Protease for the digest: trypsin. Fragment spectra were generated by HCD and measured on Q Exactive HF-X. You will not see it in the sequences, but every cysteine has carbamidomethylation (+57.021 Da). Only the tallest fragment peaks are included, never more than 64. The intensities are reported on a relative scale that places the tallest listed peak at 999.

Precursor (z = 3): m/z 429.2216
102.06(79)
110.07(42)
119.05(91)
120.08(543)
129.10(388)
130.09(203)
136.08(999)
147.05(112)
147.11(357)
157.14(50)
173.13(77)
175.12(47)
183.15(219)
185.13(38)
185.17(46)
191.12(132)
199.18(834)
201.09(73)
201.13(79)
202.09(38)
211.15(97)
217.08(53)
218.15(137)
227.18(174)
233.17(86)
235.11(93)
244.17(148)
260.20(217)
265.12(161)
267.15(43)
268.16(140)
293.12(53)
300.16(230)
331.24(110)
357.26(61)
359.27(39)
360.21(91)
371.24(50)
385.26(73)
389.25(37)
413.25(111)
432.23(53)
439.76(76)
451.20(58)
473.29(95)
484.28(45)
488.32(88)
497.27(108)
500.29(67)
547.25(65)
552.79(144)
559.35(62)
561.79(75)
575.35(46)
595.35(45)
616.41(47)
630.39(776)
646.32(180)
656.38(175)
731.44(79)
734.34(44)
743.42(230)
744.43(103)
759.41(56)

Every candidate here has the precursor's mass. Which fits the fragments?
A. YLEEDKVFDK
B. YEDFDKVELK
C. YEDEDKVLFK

Selected: B, YEDFDKVELK.

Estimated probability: 0.99
Peak identities: 147.11 -> y1 | 260.20 -> y2 | 389.25 -> y3 | 488.32 -> y4 | 616.41 -> y5 | 731.44 -> y6 | 439.76 -> y7++ | 497.27 -> y8++ | 561.79 -> y9++ | 293.12 -> b2 | 129.10 -> y1-H2O | 130.09 -> y1-NH3 | 552.79 -> y9-H2O++ | 265.12 -> a2 | 102.06 -> immonium E | 120.08 -> immonium F | 136.08 -> immonium Y
Further peaks fit a co-eluting peptide: ISGVDIPR [z=2] - 175.12 -> y1 | 201.13 -> b2 | 385.26 -> y3 | 500.29 -> y4 | 656.38 -> y6 | 743.42 -> y7